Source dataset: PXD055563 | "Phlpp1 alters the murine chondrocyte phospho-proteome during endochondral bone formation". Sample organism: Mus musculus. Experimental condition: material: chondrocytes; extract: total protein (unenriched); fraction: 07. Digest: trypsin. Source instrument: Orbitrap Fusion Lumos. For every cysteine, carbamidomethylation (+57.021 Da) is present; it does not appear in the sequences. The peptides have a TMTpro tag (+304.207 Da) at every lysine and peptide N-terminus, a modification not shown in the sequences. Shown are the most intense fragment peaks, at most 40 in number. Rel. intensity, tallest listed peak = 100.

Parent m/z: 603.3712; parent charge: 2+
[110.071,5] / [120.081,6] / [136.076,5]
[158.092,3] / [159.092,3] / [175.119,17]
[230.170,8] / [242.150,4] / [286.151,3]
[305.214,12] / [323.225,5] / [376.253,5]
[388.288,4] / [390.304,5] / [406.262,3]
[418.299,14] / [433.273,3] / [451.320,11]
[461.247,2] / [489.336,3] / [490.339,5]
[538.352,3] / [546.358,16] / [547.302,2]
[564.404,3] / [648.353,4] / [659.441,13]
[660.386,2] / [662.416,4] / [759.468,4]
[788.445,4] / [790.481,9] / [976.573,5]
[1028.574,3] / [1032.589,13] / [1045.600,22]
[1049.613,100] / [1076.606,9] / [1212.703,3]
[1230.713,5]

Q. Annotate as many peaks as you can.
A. 175.119 -> y1, 547.302 -> y4, 660.386 -> y5, 788.445 -> y6, 418.299 -> b1, 546.358 -> b2, 659.441 -> b3, 790.481 -> b4, 158.092 -> y1-17, 286.151 -> y2-17, 390.304 -> a1, 305.214 -> whole tag

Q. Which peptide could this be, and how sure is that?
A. {"LQIMLQR": "98%"}

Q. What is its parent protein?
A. Phosphofurin acidic cluster sorting protein 1 (Pacs1, Q8K212), residues 188 to 194 (not unique: other genes encoding it, 1).

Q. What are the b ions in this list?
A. b1, b2, b3 and b4.

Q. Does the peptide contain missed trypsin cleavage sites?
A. No missed cleavages.

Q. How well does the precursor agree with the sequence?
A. m/z calculated: 603.3716. Resulting error: -0.7 ppm.